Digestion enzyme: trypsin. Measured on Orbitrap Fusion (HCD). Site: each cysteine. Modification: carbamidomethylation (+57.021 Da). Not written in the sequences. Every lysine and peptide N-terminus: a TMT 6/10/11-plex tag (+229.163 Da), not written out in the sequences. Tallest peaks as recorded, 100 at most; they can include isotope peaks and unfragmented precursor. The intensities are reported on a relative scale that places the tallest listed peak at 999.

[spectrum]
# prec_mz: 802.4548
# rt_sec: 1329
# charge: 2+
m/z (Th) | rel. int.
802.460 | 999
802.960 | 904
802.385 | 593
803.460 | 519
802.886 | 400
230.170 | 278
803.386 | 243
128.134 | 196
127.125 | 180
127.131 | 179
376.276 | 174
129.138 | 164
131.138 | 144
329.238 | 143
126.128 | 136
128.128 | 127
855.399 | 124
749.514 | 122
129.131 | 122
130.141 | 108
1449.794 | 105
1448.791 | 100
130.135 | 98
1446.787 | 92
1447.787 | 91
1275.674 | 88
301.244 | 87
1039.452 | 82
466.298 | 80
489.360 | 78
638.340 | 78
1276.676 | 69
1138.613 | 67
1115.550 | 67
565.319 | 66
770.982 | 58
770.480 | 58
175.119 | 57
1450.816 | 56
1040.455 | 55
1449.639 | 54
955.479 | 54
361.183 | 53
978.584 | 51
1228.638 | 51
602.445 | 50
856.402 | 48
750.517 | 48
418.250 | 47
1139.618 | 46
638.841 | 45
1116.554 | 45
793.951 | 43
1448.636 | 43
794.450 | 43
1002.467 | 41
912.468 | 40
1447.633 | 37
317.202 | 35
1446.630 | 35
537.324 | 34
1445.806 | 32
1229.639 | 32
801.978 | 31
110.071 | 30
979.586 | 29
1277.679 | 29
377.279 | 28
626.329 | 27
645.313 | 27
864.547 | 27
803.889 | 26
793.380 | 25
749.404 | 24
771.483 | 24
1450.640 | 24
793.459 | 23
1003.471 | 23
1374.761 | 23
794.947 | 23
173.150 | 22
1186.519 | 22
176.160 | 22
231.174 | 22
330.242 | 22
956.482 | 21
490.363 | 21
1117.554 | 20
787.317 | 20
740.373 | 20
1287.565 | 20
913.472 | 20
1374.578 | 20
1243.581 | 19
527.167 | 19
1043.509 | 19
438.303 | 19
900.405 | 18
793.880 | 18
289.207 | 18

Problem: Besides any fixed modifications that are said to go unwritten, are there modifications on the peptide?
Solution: No modifications to list.

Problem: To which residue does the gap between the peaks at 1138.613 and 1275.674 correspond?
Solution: Here the gap is 137.061, a match for histidine (H) with its residue mass of 137.059.

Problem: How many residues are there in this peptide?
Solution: Its length is 9 residues.

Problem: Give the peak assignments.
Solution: 376.276 = y1+; 489.360 = y2+; 602.445 = y3+; 749.514 = y4+; 864.547 = y5+; 978.584 = y6+; 1138.613 = y7+; 1275.674 = y8+; 638.340 = y8++; 329.238 = b1+; 466.298 = b2+; 626.329 = b3+; 740.373 = b4+; 855.399 = b5+; 1002.467 = b6+; 1115.550 = b7+; 1228.638 = b8+; 301.244 = a1+; 438.303 = a2+; 793.951 = precursor-NH3++; 802.460 = precursor++; 527.167 = int(HCND); 110.071 = H immonium; 230.170 = whole tag; 126.128 = reporter; 127.125 = reporter; 127.131 = reporter; 128.128 = reporter; 128.134 = reporter; 129.131 = reporter; 129.138 = reporter; 130.135 = reporter; 130.141 = reporter; 131.138 = reporter; 231.174 = whole tag isotope; 330.242 = b1+ isotope; 377.279 = y1+ isotope; 490.363 = y2+ isotope; 638.841 = y8++ isotope; 750.517 = y4+ isotope; 794.450 = precursor-NH3++ isotope; 794.947 = precursor-NH3++ 2nd isotope; 802.960 = precursor++ isotope; 803.460 = precursor++ 2nd isotope; 856.402 = b5+ isotope; 979.586 = y6+ isotope; 1003.471 = b6+ isotope; 1116.554 = b7+ isotope; 1117.554 = b7+ 2nd isotope; 1139.618 = y7+ isotope; 1229.639 = b8+ isotope; 1276.676 = y8+ isotope; 1277.679 = y8+ 2nd isotope

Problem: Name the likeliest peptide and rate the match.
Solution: VHCNDFLIK
Assignment confidence: very strong, 99%
Probably co-isolated: STFPSYMAEGER (2+), giving 175.119 = y1+; 361.183 = y3+; 418.250 = b2+; 565.319 = b3+; 749.404 = b5+; 912.468 = b6+; 1039.452 = y9+; 1043.509 = b7+; 1186.519 = y10+; 1243.581 = b9+; 1287.565 = y11+